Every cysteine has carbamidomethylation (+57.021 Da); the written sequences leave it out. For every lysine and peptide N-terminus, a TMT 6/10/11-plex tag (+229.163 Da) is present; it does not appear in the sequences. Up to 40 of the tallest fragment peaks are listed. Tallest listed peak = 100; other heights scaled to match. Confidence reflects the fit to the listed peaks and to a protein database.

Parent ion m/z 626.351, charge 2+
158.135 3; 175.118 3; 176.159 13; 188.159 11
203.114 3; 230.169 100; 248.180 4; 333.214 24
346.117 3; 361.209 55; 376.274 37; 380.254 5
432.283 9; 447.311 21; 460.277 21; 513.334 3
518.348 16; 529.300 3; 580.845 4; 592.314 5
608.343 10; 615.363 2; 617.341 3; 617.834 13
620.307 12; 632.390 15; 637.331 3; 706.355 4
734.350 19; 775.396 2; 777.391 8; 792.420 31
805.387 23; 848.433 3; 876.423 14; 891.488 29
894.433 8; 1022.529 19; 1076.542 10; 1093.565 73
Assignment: MVCNAAK - very high
PTMs: only the fixed ones | Theoretical neutral mass: 1250.6881 Da | Bonds covered: 6 of 6 | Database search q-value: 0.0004 | Precursor neutral mass: 1250.687 Da
Ions assigned: 230.169 is intact tag, 333.214 is a1, 346.117 is int CNA, 361.209 is b1, 376.274 is y1, 432.283 is a2, 447.311 is y2, 460.277 is b2, 518.348 is y3, 592.314 is a3, 615.363 is y4-17, 617.341 is parent-18(2+), 617.834 is parent-17(2+), 620.307 is b3, 632.390 is y4, 706.355 is a4, 734.350 is b4, 775.396 is y5-17, 777.391 is a5, 792.420 is y5, 805.387 is b5, 848.433 is a6, 876.423 is b6, 891.488 is y6

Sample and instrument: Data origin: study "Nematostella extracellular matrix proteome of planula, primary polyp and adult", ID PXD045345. The specimen is from Nematostella vectensis. Sample details: material: decellularized mesoglea (extracellular matrix). Digestion protease: trypsin. Tandem mass spectra were obtained on Q Exactive.